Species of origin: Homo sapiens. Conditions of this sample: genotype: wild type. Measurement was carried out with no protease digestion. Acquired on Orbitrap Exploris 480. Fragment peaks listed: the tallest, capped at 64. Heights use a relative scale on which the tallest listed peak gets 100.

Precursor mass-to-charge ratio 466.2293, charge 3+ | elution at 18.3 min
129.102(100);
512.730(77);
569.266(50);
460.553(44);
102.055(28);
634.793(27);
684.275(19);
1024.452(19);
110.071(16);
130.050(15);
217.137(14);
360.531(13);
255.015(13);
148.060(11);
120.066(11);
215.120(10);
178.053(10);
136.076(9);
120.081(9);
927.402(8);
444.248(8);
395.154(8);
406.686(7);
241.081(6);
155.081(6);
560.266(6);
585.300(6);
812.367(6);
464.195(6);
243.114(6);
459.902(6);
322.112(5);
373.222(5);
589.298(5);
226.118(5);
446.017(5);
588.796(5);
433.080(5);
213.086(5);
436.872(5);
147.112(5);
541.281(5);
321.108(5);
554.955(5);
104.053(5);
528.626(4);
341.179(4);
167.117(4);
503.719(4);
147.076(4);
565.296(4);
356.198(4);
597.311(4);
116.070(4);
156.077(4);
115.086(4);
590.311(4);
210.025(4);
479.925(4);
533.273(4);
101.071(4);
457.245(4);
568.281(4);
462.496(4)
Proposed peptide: KMLPDKDC(+57.02)RYA [0.99]
Modifications: carbamidomethylation on C8
Chemical formula: C59H97N17O18S2
Cleavages seen: 6 of 10
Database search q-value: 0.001
Protein: Cofilin-1 (CFL1, P23528)
Residues: 73-83
Protein's organism: Homo sapiens
Precursor neutral mass: 1395.666 Da
Order taken from the database: D7-A11
Ions assigned: 104.053 = immonium M | 136.076 = immonium Y | 213.086 = internal-PD | 243.114 = b2-NH3 | 341.179 = internal-PDK | 356.198 = b3-NH3 | 373.222 = b3 | 406.686 = y6²⁺ | 460.553 = prec-NH3³⁺ | 464.195 = y7²⁺ | 503.719 = y8-H2O²⁺ | 512.730 = y8²⁺ | 560.266 = y9-H2O²⁺ | 568.281 = b5-NH3 | 569.266 = y9²⁺ | 585.300 = b5 | 634.793 = y10²⁺ | 684.275 = y5 | 812.367 = y6 | 927.402 = y7 | 1024.452 = y8